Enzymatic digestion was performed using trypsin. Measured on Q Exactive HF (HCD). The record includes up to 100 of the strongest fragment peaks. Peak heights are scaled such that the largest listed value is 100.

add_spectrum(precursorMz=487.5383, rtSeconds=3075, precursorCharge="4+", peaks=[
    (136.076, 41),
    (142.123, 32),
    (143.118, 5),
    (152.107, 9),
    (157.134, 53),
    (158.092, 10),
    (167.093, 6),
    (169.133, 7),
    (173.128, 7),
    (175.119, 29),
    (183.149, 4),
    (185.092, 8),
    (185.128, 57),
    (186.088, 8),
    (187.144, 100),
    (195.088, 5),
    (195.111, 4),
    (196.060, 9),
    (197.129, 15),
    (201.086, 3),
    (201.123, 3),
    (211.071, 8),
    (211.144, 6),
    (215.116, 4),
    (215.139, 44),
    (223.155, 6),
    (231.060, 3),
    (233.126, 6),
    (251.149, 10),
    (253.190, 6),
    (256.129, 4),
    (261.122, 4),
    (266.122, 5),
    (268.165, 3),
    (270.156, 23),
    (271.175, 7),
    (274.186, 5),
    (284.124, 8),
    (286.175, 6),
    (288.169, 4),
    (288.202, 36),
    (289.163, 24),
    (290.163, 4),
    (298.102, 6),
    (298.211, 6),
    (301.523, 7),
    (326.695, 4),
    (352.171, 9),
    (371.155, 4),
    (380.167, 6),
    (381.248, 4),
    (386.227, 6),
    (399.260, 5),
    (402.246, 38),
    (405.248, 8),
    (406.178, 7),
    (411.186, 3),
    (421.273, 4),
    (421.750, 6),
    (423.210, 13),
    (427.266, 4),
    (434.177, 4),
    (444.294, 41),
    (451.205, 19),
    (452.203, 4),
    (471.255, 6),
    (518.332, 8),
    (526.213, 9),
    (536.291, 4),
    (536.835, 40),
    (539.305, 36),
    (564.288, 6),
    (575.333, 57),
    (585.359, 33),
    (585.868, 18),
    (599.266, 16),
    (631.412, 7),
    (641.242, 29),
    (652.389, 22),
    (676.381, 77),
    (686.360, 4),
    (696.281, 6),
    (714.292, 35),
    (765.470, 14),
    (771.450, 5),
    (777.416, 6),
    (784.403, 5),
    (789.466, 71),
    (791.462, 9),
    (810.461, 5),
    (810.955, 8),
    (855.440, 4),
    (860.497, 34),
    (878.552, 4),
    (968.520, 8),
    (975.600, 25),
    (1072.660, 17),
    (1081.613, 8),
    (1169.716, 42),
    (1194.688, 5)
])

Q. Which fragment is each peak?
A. {"y1-NH3": 158.092, "y1": 175.119, "a2": 187.144, "b2-H2O": 197.129, "y2-NH3": 215.116, "b2": 215.139, "int. TIA-H2O": 268.165, "y5++": 270.156, "int. TIA": 286.175, "y3": 289.163, "y6++": 326.695, "int. NAGH": 380.167, "b4-H2O": 381.248, "b4": 399.260, "y4": 402.246, "int. PPPI": 405.248, "int. PPPIL": 518.332, "y10++": 536.835, "y5": 539.305, "y11++": 585.359, "y6": 652.389, "y7": 765.470, "y16++": 810.461, "y8": 878.552, "y9": 975.600, "y10": 1072.660, "y11": 1169.716}

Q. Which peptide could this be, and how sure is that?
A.
#1 ITIANAGHPPPILLHLGGR, 99%

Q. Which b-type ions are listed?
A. b2 and b4.